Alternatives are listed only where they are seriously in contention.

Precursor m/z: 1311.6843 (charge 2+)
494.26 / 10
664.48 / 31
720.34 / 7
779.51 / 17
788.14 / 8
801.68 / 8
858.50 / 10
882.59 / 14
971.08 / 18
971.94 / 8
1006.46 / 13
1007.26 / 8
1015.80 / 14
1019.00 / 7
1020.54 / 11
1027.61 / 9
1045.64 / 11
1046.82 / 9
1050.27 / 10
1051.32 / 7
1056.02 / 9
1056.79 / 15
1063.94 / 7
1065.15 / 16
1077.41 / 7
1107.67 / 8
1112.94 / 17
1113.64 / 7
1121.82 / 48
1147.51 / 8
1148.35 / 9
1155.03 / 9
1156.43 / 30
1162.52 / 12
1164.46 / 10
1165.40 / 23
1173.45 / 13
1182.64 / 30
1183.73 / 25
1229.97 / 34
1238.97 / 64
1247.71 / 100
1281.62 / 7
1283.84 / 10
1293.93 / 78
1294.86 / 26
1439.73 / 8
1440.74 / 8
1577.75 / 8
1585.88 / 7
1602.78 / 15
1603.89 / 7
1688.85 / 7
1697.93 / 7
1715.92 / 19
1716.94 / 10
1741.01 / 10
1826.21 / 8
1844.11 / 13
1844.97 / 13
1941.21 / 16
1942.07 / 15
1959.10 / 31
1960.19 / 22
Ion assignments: 1238.97 is b21^2 | 1121.82 is b19^2 | 664.48 is y6 | 1959.10 is b16 | 1182.64 is b10 | 1183.73 is y10 | 1165.40 is b20^2 | 1960.19 is b16 isotope | 1715.92 is b14 | 779.51 is y7 | 1065.15 is b18^2 | 1602.78 is b13 | 1015.80 is b17^2 | 882.59 is b8 | 1844.97 is b15 isotope | 1844.11 is b15 | 1162.52 is y19^2 | 1020.54 is y9 | 1045.64 is b9 | 1741.01 is y14 | 494.26 is y4 | 1716.94 is b14 isotope | 858.50 is b14^2 | 1027.61 is b9-18 | 1440.74 is y12 | 1439.73 is b12 | 1113.64 is y18^2 | 1603.89 is b13 isotope | 1697.93 is b14-18 | 1585.88 is b13-17 | 720.34 is b12^2
Peptide call: EGLPLRSEYHEQYLKDAVLSFK, probability 99%
PTMs: none
Formula: C120H184N30O36
Explained intensity: 49%
Source protein: 5-methyltetrahydropteroyltriglutamate--homocysteine methyltransferase (metE, A6QE38)
Organism: Staphylococcus aureus
Measured neutral mass: 2621.354 Da
Order not shown by the fragments: E1-L3, L5-E8, E11-Q12

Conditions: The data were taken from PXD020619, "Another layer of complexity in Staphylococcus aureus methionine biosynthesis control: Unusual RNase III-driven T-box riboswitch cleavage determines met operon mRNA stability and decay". Organism(s): Staphylococcus aureus subsp. aureus str. Newman. The protease here was trypsin. Fragmentation by CID. The fragment scans are low resolution (about ±0.5 m/z).